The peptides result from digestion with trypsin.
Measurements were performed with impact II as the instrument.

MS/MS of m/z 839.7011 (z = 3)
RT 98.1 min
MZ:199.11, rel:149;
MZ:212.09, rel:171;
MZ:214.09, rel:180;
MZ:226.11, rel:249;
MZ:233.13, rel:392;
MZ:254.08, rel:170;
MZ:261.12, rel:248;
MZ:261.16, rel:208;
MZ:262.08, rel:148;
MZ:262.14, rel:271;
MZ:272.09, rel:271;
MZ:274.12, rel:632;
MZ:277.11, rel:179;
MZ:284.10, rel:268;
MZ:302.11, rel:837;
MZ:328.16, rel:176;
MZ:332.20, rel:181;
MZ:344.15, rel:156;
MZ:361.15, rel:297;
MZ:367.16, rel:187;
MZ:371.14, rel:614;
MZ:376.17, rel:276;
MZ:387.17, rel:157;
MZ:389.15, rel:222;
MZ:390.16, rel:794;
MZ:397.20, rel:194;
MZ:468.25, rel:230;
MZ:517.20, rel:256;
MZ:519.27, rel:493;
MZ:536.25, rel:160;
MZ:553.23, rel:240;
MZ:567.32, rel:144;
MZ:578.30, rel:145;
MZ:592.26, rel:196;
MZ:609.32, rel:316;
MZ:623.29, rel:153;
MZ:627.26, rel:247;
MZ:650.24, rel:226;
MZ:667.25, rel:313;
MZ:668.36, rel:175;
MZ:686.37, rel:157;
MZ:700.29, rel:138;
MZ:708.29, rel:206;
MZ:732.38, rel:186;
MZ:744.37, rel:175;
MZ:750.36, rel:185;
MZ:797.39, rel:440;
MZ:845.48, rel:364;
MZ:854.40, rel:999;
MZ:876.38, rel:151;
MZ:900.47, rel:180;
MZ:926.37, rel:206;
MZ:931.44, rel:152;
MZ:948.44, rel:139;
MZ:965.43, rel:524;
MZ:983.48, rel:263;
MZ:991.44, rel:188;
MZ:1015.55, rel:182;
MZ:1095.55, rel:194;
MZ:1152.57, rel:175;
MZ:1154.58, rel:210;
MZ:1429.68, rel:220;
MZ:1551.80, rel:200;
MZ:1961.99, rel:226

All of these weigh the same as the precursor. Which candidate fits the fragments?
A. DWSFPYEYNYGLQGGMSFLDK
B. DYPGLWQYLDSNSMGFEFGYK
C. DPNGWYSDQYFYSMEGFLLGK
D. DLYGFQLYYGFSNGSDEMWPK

The answer is A. Matched b and y ions per candidate: 10 for A, 0 for B, 0 for C and 0 for D.

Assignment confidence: firm
Fragment matches: 854.40 -> y8+ | 302.11 -> b2+ | 390.16 -> int(PYE) | 274.12 -> a2+ | 371.14 -> b3-H2O+ | 965.43 -> y9-NH3+ | 797.39 -> y7+ | 609.32 -> y5+ | 361.15 -> a3+ | 262.14 -> y2+ | 284.10 -> b2-H2O+ | 553.23 -> int(PYEY) | 389.15 -> b3+ | 1429.68 -> y13+ | 1095.55 -> y10+ | 991.44 -> y17++ | 1152.57 -> y11+